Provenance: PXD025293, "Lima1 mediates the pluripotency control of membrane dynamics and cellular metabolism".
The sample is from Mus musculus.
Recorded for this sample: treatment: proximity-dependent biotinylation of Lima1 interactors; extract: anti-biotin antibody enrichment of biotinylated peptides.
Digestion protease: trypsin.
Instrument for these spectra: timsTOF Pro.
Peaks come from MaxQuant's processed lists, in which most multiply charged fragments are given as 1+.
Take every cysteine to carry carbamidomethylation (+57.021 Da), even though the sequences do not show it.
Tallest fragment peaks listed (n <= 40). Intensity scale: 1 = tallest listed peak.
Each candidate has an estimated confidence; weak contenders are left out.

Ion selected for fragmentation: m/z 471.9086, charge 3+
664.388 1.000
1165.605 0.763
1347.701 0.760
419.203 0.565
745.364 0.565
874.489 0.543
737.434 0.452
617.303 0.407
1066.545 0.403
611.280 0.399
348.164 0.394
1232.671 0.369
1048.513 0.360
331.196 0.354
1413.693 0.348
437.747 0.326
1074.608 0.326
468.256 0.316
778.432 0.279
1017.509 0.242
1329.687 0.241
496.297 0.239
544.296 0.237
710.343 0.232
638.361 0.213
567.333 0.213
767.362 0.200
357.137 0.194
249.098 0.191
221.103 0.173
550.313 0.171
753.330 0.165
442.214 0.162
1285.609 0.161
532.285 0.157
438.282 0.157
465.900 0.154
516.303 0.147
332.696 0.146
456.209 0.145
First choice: (-17.03)-QHVALHQEFHGK (90%)
Calculated monoisotopic mass: 1412.6949 Da
Mass error: +6.4 ppm
Explained intensity: 35%
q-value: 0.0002
Taxon: Mus musculus
Measured neutral mass: 1412.704 Da
Order not fixed by the main ion series: Q1-H2, E8-K12
Peaks accounted for:
* 221.103 = a2
* 249.098 = b2
* 348.164 = b3
* 419.203 = b4
* 465.900 = prec-H2O+++
* 532.285 = b5
* 617.303 = y5
* 745.364 = y6
* 1048.513 = y9-H2O
* 1066.545 = y9
* 1165.605 = y10
* 1413.693 = prec